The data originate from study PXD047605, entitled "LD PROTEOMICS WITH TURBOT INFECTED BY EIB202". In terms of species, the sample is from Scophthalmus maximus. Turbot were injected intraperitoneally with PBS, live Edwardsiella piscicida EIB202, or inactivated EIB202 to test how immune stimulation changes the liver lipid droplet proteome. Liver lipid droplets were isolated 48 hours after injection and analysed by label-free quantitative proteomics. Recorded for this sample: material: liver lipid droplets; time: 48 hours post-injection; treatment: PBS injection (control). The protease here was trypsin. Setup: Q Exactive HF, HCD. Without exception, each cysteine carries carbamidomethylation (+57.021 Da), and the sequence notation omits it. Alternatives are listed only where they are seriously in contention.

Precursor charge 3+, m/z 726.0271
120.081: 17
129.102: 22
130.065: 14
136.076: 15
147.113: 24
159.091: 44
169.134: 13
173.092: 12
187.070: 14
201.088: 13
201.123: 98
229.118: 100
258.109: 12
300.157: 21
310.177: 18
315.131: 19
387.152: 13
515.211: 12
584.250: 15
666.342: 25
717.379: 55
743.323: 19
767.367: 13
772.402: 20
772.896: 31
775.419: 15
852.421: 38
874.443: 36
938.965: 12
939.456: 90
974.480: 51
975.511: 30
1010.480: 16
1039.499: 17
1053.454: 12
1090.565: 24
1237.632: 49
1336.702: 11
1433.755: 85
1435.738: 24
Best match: VEAEGEQPVFDSLEEELKK
ID confidence: secure
Other contenders: none found
Mods: none
Chemical formula: C95H150N22O36
Monoisotopic mass: 2175.0583 Da
Precursor mass error: +0.5 ppm
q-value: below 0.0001
Labelled peaks:
mz,ion
229.118,b(2)
201.123,a(2)
1433.755,y(12)
717.379,y(12)(2+)
974.480,y(17)(2+)
1237.632,y(10)
874.443,y(15)(2+)
772.896,y(13)-NH3(2+)
147.113,y(1)
1090.565,y(9)
129.102,y(1)-H2O
300.157,b(3)
772.402,y(13)-H2O(2+)
315.131,internal-GEQ
743.323,b(7)
120.081,immonium F
775.419,y(6)
187.070,internal-EG
201.088,internal-EA
387.152,internal-EAEG
173.092,internal-EA-CO
938.965,y(16)(2+)
258.109,internal-EQ
1336.702,y(11)
Probable second peptide in the scan: WSGHWLGDNNASWDQLYK (3+, m/z 726.33): y(2) 310.177, b(6) 767.367, y(6) 852.421, y(7) 939.456, b(9) 1053.454